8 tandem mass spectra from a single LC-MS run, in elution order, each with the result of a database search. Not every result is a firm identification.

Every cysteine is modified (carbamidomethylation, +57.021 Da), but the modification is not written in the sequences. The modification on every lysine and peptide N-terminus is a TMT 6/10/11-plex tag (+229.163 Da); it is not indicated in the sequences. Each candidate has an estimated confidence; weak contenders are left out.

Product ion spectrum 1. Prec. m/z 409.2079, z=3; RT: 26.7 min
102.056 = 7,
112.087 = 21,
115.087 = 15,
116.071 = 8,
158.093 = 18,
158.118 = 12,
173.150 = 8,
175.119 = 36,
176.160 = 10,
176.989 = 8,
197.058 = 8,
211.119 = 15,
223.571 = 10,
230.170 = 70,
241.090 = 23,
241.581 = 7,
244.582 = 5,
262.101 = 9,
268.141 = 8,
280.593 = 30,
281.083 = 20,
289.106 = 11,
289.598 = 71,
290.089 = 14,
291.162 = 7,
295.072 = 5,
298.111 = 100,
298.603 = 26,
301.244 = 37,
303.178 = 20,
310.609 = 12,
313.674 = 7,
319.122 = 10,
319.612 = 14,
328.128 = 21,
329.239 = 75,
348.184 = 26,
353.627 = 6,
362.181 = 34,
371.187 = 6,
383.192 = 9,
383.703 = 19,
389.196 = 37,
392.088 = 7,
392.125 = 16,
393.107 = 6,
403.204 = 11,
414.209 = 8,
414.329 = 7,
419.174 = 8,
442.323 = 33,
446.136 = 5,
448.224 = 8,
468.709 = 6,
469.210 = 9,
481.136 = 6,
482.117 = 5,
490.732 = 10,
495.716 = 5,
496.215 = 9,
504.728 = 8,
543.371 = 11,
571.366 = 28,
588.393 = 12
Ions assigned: y1+ +R at 175.119; y3+ +GA at 303.178; y6++ +NAE(ca) at 328.128; b1+ +V at 329.239; b2+ +L at 442.323; b3+ +E at 571.366; y1-NH3+ at 158.093; y5-H2O++ at 262.101; y6-H2O++ at 319.122; y6-NH3++ at 319.612; a1+ at 301.244; a2+ at 414.329; a3+ at 543.371; prec-H2O+++ at 403.204; int ENAE(ca) at 482.117; imm E at 102.056; imm R-NH3 at 112.087; tag ion at 230.170
Best candidate: VLENAEGAR plus a calcium ion in place of two protons (+37.947 Da), site not determined
Match probability: 90%

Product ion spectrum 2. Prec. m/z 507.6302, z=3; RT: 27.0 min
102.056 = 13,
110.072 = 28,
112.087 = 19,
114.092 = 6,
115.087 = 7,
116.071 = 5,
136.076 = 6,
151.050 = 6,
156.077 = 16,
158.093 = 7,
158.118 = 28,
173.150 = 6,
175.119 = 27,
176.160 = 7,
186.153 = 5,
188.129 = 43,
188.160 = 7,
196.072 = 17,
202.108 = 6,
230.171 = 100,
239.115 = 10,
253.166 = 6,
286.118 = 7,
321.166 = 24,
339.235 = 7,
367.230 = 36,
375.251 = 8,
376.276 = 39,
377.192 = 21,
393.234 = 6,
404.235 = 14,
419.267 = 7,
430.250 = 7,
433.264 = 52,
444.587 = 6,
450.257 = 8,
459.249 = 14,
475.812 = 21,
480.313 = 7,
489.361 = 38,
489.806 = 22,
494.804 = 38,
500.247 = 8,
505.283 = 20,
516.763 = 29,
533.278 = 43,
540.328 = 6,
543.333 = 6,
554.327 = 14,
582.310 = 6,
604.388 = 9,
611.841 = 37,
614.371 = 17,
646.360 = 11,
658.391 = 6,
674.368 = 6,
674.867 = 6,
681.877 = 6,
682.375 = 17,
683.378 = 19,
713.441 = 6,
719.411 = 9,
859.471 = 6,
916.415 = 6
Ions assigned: y1+ +K at 376.276; y2+ +I at 489.361; y3+ +D at 604.388; y4+ +D at 719.411; y6++ +IR at 494.804; b2+ +SS at 404.235; b3+ +E at 533.278; b4+ +I at 646.360; b6++ +RD at 459.249; b7++ +D at 516.763; a3+ at 505.283; int IRDD at 500.247; imm E at 102.056; imm R-NH3 at 112.087; tag ion at 230.171
Best candidate: SSEIRDDIK
Match probability: 99%
Share of listed intensity explained: 38%
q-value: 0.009

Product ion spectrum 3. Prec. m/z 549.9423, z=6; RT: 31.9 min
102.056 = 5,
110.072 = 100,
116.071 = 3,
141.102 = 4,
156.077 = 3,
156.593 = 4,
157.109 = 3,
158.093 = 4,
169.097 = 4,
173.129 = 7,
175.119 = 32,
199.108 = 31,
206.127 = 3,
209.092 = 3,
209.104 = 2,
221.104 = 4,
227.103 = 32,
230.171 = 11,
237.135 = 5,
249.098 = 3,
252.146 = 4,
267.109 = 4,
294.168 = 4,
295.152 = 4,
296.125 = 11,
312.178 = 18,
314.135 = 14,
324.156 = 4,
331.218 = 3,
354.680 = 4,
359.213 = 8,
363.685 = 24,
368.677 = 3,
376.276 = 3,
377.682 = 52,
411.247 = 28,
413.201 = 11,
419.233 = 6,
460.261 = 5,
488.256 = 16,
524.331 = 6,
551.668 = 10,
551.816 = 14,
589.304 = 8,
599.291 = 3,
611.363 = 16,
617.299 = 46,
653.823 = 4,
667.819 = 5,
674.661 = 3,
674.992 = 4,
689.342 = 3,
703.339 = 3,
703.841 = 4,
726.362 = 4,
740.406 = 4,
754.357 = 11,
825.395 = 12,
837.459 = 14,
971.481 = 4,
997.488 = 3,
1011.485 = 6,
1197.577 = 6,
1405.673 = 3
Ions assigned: y1+ +R at 175.119; y2+ +H at 312.178; y2++ at 156.593; y3+ +V at 411.247; y3++ at 206.127; y4+ +I at 524.331; y5+ +S at 611.363; y6+ +E at 740.406; y7+ +P at 837.459; y7++ at 419.233; b1+ +E at 359.213; b2+ +E at 488.256; b3+ +E at 617.299; b4+ +H at 754.357; b4++ at 377.682; b5+ +A at 825.395; b5++ at 413.201; b15++ at 1011.485; b15+++ at 674.661; y1-H2O+ at 157.109; y1-NH3+ at 158.093; y2-H2O+ at 294.168; y2-NH3+ at 295.152; b3-H2O+ at 599.291; b4-H2O++ at 368.677; a1+ at 331.218; a2+ at 460.261; a3+ at 589.304; a4+ at 726.362; int AP-CO at 141.102; int AP at 169.097; int PE-CO at 199.108; int PE-H2O at 209.092; int HA at 209.104; int PE at 227.103; int VH at 237.135; int EH-H2O at 249.098; int EH at 267.109; int PES-H2O at 296.125; int PES at 314.135; int PEP at 324.156; imm E at 102.056; imm H at 110.072; tag ion at 230.171; b15+++ iso1 at 674.992
Best candidate: EEEHAPESIVQREEEHAPEPESIVHR via the M+2 peak
Match probability: 99%
Share of listed intensity explained: 84%
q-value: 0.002

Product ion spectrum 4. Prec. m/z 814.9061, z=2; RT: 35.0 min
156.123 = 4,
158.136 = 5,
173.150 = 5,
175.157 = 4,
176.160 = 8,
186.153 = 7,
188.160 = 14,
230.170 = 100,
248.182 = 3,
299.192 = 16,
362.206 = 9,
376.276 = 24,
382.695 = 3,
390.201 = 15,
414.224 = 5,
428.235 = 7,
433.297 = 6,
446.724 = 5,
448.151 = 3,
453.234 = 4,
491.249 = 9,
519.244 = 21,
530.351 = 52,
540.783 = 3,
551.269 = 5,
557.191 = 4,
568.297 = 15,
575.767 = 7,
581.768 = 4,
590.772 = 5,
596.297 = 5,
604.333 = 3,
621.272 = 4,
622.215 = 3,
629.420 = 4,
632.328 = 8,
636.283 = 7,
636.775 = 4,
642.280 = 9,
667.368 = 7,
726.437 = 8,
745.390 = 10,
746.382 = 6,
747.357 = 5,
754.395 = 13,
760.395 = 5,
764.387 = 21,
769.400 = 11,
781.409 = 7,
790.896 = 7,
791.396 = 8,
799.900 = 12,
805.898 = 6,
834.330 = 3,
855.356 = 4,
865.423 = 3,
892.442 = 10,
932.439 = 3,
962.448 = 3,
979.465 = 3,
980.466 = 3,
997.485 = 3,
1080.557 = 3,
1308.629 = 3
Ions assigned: no assignments
Best candidate: unidentified

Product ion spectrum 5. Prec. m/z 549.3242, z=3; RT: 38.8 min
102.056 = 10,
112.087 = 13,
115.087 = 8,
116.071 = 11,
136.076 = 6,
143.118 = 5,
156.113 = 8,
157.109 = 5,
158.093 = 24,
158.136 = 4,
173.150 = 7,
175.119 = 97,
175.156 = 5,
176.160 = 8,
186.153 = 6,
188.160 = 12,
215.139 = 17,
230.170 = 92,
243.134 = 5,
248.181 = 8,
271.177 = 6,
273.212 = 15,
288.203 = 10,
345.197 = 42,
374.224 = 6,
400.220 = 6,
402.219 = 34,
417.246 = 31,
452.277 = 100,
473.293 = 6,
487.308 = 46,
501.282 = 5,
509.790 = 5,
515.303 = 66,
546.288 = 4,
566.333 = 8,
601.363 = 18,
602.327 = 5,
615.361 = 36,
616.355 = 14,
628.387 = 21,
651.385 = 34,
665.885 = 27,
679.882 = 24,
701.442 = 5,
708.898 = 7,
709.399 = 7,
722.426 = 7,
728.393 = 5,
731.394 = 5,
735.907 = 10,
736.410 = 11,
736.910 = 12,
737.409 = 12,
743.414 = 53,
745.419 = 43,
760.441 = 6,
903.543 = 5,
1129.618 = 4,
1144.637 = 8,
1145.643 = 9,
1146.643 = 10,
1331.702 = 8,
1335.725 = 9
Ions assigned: no assignments
Best candidate: unassigned

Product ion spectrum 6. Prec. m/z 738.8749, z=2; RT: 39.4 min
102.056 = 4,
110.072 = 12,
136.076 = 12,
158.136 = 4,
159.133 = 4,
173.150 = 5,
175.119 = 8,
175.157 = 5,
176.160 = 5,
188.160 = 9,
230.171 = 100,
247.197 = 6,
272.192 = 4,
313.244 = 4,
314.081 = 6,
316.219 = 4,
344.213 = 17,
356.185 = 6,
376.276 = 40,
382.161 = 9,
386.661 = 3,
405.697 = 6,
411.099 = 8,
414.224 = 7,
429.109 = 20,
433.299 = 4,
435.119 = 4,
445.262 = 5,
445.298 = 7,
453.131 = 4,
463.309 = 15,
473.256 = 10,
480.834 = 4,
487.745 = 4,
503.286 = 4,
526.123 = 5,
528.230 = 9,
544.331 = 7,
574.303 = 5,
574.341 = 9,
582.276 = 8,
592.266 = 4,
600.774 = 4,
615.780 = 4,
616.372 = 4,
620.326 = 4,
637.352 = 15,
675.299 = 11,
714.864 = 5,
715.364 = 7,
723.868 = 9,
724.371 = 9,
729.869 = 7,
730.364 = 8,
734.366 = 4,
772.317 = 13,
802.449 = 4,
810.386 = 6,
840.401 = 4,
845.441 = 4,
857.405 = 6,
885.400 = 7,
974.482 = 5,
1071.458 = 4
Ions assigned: no assignments
Best candidate: no confident match

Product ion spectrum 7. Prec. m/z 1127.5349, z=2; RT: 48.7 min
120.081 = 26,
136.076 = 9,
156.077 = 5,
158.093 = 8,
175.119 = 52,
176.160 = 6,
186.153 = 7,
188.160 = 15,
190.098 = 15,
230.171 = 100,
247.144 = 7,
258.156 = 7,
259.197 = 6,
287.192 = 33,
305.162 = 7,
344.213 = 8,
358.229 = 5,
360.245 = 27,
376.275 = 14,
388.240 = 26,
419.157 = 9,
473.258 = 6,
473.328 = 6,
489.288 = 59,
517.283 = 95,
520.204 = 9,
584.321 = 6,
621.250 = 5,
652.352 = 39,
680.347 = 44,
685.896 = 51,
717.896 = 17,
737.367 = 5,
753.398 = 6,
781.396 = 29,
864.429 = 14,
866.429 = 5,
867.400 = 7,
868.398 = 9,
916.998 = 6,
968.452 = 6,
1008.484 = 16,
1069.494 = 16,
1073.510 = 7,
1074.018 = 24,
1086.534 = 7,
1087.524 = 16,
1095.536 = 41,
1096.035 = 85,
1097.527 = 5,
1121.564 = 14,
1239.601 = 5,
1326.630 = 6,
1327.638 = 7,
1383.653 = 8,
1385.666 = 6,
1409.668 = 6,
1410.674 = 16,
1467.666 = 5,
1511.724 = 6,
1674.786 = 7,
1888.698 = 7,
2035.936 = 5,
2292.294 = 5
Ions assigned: y1+ +R at 175.119; y4+ +YVF at 584.321; y7+ +GD(-h2o)E at 867.400; y8+ +T at 968.452; y9+ +T at 1069.494; y11+ +GL at 1239.601; y12+ +S at 1326.630; b1+ +G at 287.192; b2+ +T at 388.240; b3+ +E at 517.283; b4+ +Y at 680.347; b5+ +T at 781.396; y1-NH3+ at 158.093; y2-NH3+ at 305.162; y13-CH4SO+ at 1409.668; b6-CH4SO+ at 864.429; b8-CH4SO+ at 1008.484; b9-CH4SO+ at 1121.564; a1+ at 259.197; a2+ at 360.245; a3+ at 489.288; a4+ at 652.352; a5+ at 753.398; prec-CH4SO++ at 1095.536; int VF at 247.144; imm F at 120.081; imm Y at 136.076; tag ion at 230.171; prec-CH4SO++ iso1 at 1096.035; y12+ iso1 at 1327.638
Best candidate: GTEYTM(ox)SGLTTGD(-h2o)EYVFR
Match probability: 75%
Lower-ranked matches: GTEYTM(ox)SGLTTGDE(-h2o)YVFR (10%)
Too few site-determining ions to place the modification firmly.

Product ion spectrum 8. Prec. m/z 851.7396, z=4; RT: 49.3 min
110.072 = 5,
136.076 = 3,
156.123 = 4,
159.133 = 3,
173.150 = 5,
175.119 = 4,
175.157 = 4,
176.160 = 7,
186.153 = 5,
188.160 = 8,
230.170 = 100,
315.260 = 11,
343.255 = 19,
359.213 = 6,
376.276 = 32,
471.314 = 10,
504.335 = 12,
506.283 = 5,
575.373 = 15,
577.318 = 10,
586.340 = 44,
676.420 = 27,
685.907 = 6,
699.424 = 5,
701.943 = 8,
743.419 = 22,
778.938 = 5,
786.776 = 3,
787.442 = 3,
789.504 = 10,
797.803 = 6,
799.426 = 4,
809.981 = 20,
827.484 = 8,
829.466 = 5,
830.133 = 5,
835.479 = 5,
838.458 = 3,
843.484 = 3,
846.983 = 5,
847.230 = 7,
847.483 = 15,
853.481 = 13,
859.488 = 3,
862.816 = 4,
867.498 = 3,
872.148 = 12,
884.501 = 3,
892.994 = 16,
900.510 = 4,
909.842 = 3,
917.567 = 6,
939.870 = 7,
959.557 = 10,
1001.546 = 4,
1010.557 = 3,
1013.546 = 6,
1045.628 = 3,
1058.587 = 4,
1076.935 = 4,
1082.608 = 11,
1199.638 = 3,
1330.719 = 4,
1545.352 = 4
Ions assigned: y1+ +K at 376.276; y2+ +Q at 504.335; y3+ +A at 575.373; y4+ +T at 676.420; y5+ +I at 789.504; y6+ +Q at 917.567; y7+ +Q at 1045.628; y8++ +K at 701.943; y10++ +SE at 809.981; y11++ +D at 867.498; y13++ +AL at 959.557; y17+++ at 859.488; y19+++ +LQ at 939.870; b1+ +L at 343.255; b2+ +Q at 471.314; b3+ +D at 586.340; b4+ +L at 699.424; b5+ +Q at 827.484; b6+ +G at 884.501; b7+ +E at 1013.546; b8++ +K at 685.907; b9++ +D at 743.419; b10++ +A at 778.938; b11++ +L at 835.479; b12++ +D at 892.994; b15+++ +SEK at 786.776; b16+++ +Q at 829.466; b17+++ +Q at 872.148; b18+++ +I at 909.842; a1+ at 315.260; prec-H2O++++ at 846.983; prec-NH3++++ at 847.230; tag ion at 230.170; prec-NH3++++ iso1 at 847.483
Best candidate: LQDLQGEKDALDSEKQQITAQK via the M+1 peak
Match probability: 99%
Share of listed intensity explained: 75%
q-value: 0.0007

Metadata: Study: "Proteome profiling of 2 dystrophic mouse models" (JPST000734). Source species: Mus musculus. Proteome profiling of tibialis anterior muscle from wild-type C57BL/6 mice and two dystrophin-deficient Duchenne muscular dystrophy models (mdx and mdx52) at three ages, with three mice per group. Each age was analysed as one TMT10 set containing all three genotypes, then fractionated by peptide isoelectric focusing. The sample: strain: C57BL/6 background; material: tibialis anterior muscle; health: mixed: healthy and Duchenne muscular dystrophy models; time: 16 weeks of age; multiplexed genotypes: wild type, mdx, mdx52 (3 mice each); fraction: IEF fraction 48. Digestion: trypsin. Spectra were acquired by HCD fragmentation; the instrument was Q Exactive.